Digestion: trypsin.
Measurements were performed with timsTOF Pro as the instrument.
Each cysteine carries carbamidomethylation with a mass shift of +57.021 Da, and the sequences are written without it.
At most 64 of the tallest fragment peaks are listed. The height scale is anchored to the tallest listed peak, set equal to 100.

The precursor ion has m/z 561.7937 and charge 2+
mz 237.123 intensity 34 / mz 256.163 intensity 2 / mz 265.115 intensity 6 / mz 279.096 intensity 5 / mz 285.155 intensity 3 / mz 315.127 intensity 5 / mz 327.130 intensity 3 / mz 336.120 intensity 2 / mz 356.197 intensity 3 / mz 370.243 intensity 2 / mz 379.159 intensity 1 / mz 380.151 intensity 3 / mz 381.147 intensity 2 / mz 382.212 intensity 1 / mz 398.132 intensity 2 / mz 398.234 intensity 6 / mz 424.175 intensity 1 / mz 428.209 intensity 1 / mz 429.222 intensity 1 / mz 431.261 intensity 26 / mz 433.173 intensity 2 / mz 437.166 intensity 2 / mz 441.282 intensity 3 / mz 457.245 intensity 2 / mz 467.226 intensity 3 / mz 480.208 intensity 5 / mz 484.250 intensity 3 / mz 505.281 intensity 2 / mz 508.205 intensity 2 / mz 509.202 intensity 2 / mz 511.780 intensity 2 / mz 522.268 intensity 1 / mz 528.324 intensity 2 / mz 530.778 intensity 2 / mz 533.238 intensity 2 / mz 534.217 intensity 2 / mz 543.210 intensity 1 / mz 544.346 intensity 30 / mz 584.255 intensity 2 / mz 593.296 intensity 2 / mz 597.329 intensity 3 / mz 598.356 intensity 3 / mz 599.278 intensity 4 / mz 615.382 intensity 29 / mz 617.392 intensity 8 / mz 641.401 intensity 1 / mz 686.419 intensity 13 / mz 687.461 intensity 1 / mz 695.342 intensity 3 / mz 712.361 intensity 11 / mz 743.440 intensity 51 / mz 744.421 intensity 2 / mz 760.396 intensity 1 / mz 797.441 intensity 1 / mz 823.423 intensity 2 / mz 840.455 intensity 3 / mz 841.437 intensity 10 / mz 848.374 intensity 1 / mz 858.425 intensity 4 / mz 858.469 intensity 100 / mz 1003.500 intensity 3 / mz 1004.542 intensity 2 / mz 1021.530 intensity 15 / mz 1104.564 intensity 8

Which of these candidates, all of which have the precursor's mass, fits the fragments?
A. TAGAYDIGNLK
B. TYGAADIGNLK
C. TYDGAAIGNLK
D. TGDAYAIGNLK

Answer: C, TYDGAAIGNLK.

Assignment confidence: confident, 99%
Peaks accounted for: 237.123: a2 | 265.115: b2 | 279.096: YD internal | 285.155: IGN internal | 336.120: YDG internal | 431.261: y4 | 437.166: b4 | 480.208: a5 | 508.205: b5 | 544.346: y5 | 598.356: y6-17 | 615.382: y6 | 686.419: y7 | 743.440: y8 | 840.455: y9-18 | 841.437: y9-17 | 858.469: y9 | 1021.530: y10